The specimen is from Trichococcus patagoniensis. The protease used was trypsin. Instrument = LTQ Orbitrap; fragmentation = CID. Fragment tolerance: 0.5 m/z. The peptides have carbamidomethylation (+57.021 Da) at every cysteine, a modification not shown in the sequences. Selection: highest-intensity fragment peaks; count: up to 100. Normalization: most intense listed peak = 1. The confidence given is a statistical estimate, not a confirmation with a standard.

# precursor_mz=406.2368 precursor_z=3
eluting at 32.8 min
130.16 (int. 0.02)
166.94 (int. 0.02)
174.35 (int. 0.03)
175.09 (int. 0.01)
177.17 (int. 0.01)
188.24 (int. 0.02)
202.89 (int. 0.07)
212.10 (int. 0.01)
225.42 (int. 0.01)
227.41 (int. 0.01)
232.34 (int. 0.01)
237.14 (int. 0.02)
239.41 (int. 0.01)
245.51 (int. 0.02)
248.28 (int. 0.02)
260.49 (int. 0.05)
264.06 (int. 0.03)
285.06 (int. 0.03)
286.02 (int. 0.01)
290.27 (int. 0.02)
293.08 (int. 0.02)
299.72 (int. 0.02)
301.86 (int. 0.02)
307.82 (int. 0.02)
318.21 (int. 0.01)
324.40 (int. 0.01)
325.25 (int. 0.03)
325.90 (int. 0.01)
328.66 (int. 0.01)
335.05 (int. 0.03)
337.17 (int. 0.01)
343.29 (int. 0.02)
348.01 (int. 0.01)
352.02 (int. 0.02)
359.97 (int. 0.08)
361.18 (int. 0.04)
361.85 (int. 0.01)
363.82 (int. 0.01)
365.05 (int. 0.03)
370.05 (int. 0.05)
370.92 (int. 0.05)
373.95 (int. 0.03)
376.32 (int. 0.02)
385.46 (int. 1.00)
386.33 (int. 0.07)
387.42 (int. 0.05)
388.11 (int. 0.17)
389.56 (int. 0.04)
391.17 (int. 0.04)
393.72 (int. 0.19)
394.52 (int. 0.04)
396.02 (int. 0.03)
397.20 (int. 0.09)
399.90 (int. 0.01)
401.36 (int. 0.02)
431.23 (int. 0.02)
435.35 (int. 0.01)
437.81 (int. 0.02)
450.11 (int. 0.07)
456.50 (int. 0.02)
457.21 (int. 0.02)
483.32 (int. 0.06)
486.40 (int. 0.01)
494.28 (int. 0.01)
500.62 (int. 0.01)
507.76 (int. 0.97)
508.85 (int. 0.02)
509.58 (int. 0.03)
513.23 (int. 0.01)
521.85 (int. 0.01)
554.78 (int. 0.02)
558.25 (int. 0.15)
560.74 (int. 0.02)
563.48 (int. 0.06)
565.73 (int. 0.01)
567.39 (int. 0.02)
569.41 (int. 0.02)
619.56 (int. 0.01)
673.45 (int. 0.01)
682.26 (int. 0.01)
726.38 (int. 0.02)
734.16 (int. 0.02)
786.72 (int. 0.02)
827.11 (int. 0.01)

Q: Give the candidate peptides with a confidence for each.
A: TTDILAELGKR
Assignment confidence: firm

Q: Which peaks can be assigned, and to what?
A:
y9^2	507.76
y7^2	393.72
y10^2	558.25
b7-18	726.38
y5^2	301.86

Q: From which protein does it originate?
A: Coenzyme A biosynthesis bifunctional protein CoaBC (coaBC, A0A2T5IL40), residues 306 to 316.